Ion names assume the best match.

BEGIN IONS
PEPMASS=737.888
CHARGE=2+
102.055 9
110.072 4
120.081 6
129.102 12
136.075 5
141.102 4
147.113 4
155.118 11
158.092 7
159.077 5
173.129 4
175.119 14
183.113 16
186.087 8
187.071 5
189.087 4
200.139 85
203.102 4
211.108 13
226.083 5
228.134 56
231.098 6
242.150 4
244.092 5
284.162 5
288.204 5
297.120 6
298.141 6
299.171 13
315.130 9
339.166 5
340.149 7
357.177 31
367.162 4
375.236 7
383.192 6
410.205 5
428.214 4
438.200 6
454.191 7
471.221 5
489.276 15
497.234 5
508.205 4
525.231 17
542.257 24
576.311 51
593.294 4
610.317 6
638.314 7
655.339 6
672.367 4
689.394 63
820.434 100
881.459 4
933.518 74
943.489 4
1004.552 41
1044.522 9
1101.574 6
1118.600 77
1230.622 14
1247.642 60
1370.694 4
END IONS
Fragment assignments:
- 102.055: E immonium
- 158.092: y1-NH3
- 175.119: y1
- 186.087: internal NA
- 200.139: a2
- 211.108: b2-NH3
- 226.083: internal EN-H2O
- 228.134: b2
- 244.092: internal EN
- 288.204: y2
- 297.120: internal ENA-H2O
- 299.171: internal NAL
- 315.130: internal ENA
- 339.166: b3-H2O
- 340.149: b3-NH3
- 357.177: b3
- 375.236: y3
- 428.214: internal LENA
- 454.191: b4-NH3
- 471.221: b4
- 489.276: y4
- 525.231: b5-NH3
- 542.257: b5
- 576.311: y5
- 638.314: b6-NH3
- 655.339: b6
- 672.367: y6-NH3
- 689.394: y6
- 820.434: y7
- 881.459: b8-H2O
- 933.518: y8
- 1004.552: y9
- 1101.574: y10-NH3
- 1118.600: y10
- 1230.622: y11-NH3
- 1247.642: y11
Best match: NLENALMLSNSLR
P(correct): 0.99
Could also be: none found
Mods: none
Molecular formula: C61H107N19O21S
Monoisotopic mass: 1473.7610 Da
Share of listed intensity explained: 84%
Bond coverage: 11 of 12
Source protein: Aldehyde dehydrogenase domain-containing protein (NEMVEDRAFT_v1g179476, A7RLS5)
Protein's organism: Nematostella vectensis
Measured neutral mass: 1473.761 Da
Order not shown by the fragments: N1-L2

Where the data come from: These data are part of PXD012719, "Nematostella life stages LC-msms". The biological material was derived from Nematostella vectensis. Proteins were digested with trypsin. The instrument in this experiment was Q Exactive. These are deconvoluted peaks, so an ion of higher charge, the precursor included, can appear at its 1+ m/z.